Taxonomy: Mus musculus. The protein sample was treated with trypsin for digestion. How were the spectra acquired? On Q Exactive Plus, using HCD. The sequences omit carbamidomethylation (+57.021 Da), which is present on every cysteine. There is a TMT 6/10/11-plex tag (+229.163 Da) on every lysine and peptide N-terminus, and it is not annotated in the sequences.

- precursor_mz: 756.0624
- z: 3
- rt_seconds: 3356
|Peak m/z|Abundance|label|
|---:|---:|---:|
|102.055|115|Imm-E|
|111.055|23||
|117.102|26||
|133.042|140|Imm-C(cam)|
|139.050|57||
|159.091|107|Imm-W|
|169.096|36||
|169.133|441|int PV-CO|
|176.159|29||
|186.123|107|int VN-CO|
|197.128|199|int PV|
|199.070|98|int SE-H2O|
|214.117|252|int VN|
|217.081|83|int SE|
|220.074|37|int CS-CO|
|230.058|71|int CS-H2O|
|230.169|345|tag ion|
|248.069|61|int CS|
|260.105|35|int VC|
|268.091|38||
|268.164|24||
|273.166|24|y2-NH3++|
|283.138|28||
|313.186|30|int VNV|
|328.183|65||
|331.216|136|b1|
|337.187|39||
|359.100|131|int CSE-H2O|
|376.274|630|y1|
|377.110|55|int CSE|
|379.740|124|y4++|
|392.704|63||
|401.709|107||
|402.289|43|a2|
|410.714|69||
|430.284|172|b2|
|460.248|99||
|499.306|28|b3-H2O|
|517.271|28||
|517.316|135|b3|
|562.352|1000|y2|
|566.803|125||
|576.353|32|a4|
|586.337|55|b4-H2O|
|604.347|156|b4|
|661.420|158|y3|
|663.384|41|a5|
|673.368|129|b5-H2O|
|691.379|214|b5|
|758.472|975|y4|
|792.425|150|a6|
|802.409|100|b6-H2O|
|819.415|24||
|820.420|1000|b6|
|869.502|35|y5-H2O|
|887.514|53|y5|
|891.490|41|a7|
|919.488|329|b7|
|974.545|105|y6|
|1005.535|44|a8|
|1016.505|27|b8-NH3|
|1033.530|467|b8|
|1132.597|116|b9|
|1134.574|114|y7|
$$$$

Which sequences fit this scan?
TVSSSEVNVCSEPVWK, 99%